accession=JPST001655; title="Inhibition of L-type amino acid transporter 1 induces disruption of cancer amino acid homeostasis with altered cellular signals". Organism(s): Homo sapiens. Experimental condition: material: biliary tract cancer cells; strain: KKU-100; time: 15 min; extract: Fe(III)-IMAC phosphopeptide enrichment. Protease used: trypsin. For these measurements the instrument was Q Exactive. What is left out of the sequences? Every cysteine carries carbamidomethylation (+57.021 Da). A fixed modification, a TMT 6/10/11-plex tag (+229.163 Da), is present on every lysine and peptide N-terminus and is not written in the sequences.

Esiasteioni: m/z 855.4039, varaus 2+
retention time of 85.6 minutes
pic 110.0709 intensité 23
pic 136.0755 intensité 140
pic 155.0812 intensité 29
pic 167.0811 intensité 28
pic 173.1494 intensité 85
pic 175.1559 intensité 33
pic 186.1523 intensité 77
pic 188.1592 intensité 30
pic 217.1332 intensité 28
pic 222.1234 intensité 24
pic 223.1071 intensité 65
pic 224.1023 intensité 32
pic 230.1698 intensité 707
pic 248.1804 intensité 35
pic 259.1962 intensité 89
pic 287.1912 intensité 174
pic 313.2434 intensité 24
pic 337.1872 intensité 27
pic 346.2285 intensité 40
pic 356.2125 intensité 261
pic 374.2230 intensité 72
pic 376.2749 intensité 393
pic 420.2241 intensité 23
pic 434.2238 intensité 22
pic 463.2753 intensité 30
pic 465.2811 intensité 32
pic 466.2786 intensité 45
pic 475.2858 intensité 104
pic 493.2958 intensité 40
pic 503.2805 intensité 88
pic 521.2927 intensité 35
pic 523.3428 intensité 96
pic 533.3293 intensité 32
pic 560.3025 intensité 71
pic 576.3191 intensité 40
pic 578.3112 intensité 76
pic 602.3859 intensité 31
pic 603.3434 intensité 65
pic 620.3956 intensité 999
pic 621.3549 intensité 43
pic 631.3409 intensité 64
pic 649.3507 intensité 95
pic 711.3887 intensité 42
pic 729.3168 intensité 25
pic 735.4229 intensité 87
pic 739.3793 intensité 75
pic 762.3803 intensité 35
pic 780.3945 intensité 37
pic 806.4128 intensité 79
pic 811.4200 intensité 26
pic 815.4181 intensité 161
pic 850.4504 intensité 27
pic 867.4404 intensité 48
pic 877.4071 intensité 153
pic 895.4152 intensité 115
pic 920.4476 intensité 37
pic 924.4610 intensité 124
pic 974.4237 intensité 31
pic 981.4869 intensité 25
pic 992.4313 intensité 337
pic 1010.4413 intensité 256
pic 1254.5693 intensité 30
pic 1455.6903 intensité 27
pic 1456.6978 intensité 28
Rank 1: GS[Phospho]FGAMDDPFK
ID confidence: 99%
Competing matches: n/a
Modified residues: phosphorylation on S2; Elemental formula: C68[13C]8H115N14[15N]2O24PS; Theoretical neutral mass: 1708.7938 Da; Error: -0.3 ppm; Intensity explained: 60%; Bonds covered: 7 of 10; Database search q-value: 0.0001; Protein match: Epidermal growth factor receptor substrate 15-like 1 (EPS15L1, Q9UBC2); Organism: Homo sapiens; Precursor neutral mass: 1708.793 Da
Peaks accounted for:
cleaved tag: 230.1698
a1: 259.1962
b1: 287.1912
b2-H3PO4: 356.2125
y1: 376.2749
b3-H3PO4: 503.2805
y2: 523.3428
b4-H3PO4: 560.3025
y3-H2O: 602.3859
y3: 620.3956
b5-H3PO4: 631.3409
b5: 729.3168
y4: 735.4229
b6-H3PO4: 762.3803
parent-H3PO4 2+: 806.4128
y5: 850.4504
b7-H3PO4: 877.4071
y6: 981.4869
b8-H3PO4: 992.4313